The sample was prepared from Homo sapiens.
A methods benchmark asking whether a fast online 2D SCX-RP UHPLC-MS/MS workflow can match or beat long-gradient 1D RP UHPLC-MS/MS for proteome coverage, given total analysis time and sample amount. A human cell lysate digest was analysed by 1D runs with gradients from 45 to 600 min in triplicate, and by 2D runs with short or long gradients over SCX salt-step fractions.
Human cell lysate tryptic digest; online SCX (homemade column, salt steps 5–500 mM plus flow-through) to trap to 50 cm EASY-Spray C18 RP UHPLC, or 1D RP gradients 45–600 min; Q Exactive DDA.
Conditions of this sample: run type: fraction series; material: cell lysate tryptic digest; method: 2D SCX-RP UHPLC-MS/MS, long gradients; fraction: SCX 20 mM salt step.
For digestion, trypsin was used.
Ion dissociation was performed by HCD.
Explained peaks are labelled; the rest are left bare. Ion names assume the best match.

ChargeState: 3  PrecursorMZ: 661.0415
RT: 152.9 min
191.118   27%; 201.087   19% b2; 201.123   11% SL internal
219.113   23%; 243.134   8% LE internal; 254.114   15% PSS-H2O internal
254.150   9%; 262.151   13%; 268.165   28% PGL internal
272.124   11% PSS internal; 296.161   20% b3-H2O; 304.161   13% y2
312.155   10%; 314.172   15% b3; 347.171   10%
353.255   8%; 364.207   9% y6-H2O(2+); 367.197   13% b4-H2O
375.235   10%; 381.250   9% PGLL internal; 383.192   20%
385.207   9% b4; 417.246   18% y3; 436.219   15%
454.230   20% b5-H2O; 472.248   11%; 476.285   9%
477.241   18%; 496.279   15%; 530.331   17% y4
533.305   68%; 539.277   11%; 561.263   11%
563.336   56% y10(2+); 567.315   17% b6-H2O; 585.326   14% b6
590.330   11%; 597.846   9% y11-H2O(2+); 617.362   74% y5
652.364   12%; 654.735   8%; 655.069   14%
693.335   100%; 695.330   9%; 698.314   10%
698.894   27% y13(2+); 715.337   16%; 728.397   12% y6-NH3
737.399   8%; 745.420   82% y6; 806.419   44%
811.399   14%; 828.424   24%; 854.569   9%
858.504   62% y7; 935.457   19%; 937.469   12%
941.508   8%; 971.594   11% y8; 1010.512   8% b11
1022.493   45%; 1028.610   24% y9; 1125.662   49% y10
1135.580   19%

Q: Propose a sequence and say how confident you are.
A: EALASLPSSPGLLQSLLER
Confidence: 0.99
Alternative assignments: none found

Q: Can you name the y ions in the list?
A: y2, y3, y4, y5, y6, y7, y8, y9, y10 and y13.

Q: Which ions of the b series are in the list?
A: b2, b3, b4, b6 and b11.

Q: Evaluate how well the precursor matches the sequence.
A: The deviation from the calculated m/z of 661.0370 is +6.8 ppm.

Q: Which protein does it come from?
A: Lysine-specific demethylase 5C (KDM5C, P41229), residues 889 to 907.